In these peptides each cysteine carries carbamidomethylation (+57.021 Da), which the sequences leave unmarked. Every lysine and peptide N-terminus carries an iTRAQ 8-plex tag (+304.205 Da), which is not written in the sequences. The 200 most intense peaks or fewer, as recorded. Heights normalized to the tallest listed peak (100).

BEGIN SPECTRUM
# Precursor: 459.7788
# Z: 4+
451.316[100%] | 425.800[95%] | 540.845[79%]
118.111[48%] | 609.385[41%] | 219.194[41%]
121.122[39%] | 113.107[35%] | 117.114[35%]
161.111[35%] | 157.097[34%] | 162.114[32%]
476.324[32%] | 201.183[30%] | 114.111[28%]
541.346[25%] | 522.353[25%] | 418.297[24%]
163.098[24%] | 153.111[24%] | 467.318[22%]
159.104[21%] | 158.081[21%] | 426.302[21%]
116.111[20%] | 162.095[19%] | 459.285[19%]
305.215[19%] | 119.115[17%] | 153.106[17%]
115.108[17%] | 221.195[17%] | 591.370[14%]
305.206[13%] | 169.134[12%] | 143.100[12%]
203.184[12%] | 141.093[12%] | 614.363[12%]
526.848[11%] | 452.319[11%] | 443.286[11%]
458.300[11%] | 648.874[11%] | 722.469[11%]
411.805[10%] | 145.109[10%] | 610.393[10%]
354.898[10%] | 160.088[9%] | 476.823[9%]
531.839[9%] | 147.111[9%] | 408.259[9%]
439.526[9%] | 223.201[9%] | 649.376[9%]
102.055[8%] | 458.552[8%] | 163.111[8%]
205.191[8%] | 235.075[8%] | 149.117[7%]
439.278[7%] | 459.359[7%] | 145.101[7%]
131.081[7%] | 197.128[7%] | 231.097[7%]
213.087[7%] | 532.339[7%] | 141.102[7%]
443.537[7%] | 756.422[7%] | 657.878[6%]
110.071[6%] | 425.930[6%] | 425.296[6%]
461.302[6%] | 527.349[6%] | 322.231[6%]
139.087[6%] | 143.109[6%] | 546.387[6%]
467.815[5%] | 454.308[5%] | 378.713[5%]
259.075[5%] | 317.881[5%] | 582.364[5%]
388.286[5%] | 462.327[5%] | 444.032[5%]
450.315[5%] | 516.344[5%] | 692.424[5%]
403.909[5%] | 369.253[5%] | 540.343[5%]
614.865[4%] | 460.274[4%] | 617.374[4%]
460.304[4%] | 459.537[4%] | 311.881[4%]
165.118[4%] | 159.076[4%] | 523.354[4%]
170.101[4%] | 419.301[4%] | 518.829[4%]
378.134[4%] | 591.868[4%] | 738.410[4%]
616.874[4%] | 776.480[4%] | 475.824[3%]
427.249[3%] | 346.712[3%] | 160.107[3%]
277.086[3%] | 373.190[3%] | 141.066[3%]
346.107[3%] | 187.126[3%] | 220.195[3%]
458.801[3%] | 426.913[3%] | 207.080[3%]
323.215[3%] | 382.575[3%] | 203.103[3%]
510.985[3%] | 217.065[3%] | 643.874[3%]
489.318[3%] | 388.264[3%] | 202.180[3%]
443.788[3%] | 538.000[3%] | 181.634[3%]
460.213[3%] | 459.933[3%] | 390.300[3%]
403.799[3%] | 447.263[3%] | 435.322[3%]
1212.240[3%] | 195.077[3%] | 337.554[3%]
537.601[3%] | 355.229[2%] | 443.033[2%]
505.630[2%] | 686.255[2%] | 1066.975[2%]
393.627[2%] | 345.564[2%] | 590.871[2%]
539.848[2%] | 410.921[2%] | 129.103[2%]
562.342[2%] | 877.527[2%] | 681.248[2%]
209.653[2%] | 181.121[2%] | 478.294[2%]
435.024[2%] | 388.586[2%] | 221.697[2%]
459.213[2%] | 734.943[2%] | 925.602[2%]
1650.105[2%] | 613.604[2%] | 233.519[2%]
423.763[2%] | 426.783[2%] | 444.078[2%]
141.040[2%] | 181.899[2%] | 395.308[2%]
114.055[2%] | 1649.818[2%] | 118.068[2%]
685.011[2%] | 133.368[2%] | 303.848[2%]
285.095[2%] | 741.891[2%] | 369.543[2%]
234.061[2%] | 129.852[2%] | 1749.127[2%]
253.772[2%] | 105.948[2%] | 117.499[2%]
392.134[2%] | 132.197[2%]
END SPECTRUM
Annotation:
451.316	y1 +K
522.353	y2 +A
609.385	y3 +S
756.422	y4 +M(ox)
378.713	y4^2
418.297	b1 +L
425.800	b2^2 +K
476.324	b3^2 +T
540.845	b4^2 +E
614.363	b5^2 +M(ox)
657.878	b6^2 +S
591.370	y3-H2O
692.424	y4-CH4SO
738.410	y4-H2O
346.712	y4-CH4SO^2
467.318	b3-H2O^2
531.839	b4-H2O^2
648.874	b6-H2O^2
390.300	a1
131.081	internal SA-CO
141.066	internal SA-H2O
159.076	internal SA
203.103	internal TE-CO
207.080	internal M(ox)S-CO
213.087	internal TE-H2O
217.065	internal M(ox)S-H2O
231.097	internal TE
235.075	internal M(ox)S
259.075	internal EM(ox)-H2O
277.086	internal EM(ox)
378.134	internal TEM(ox)
102.055	E immonium
305.215	whole tag
113.107	tag reporter
114.111	tag reporter
115.108	tag reporter
116.111	tag reporter
117.114	tag reporter
118.111	tag reporter
119.115	tag reporter
121.122	tag reporter
419.301	b1 M+1
426.302	b2^2 M+1
452.319	y1 M+1
467.815	b3-H2O^2 M+1
476.823	b3^2 M+1
523.354	y2 M+1
532.339	b4-H2O^2 M+1
541.346	b4^2 M+1
610.393	y3 M+1
614.865	b5^2 M+1
649.376	b6-H2O^2 M+1
Leading candidate: LKTEM(ox)SAK 0.99
Modifications: oxidation on M5
Elemental formula: C59[13C]21H142N19[15N]3O23S
Calculated mass: 1835.0954 Da
Precursor error: -5.1 ppm
Neutral mass: 1835.086 Da
Order taken from the database: none

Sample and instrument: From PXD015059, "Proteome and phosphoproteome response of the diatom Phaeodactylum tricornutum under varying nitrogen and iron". The material is from Phaeodactylum tricornutum. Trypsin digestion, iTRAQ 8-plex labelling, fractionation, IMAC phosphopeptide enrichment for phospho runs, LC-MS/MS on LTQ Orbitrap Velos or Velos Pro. Recorded for this sample: material: cells; fraction: fraction 3. Acquisition instrument: LTQ Orbitrap Velos.